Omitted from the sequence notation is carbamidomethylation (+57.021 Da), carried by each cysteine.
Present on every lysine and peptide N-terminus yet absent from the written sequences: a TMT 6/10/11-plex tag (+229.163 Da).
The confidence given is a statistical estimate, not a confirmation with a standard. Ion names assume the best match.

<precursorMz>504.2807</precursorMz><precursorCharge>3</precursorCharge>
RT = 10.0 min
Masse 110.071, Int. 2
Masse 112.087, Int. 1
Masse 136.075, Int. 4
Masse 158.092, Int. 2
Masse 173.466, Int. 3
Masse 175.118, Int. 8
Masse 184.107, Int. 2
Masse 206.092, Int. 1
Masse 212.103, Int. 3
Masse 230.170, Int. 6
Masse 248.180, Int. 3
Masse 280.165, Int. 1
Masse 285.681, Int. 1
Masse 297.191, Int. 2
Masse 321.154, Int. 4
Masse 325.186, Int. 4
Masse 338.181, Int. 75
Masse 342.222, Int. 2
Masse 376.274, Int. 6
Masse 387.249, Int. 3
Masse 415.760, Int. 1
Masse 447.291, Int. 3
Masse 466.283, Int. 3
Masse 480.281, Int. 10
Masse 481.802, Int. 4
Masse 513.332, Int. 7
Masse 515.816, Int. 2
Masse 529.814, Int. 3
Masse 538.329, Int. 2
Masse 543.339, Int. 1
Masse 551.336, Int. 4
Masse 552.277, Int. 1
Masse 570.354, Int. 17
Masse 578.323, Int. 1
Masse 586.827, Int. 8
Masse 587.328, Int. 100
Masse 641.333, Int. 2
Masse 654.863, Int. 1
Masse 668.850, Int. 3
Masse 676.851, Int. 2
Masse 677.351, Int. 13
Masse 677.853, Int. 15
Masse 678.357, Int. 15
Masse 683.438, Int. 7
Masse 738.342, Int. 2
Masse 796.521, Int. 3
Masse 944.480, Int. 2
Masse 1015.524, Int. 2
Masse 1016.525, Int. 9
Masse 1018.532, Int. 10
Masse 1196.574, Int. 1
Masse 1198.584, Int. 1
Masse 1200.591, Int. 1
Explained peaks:
y(1)+ +R: 175.118
y(2)+ +Y: 338.181
y(4)+ +VD: 552.277
y(6)+ +GE: 738.342
b(3)++ +GKE: 387.249
b(4)++ +G: 415.760
b(5)++ +E: 480.281
b(6)++ +V: 529.814
b(7)++ +D: 587.328
y(1)-NH3+: 158.092
y(2)-NH3+: 321.154
b(7)-H2O++: 578.323
R-NH3 immonium: 112.087
Y immonium: 136.075
tag ion: 230.170
What it could be: {"GKEGEVDYR": "99%"}
PTMs: only the fixed ones; Monoisotopic mass: 1509.8193 Da; Explained intensity: 57%; Protein match: Glutamyl-tRNA(Gln) amidotransferase subunit B, mitochondrial (CTHT_0000490, G0RXV1); Residues: 361-369; Measured neutral mass: 1509.820 Da; Residues the ladder does not order: G1-E3

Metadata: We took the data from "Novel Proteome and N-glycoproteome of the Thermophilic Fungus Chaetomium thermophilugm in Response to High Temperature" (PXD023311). Source species: Thermochaetoides thermophila. Recorded for this sample: strain: CGMCC 3.17990; material: mycelium; medium: CCM medium; time: 3 days growth; temperature: 30, 50 and 55 °C mixed in one TMT set; fraction: 6. Protease: trypsin. Fragmentation: HCD; instrument: Q Exactive Plus.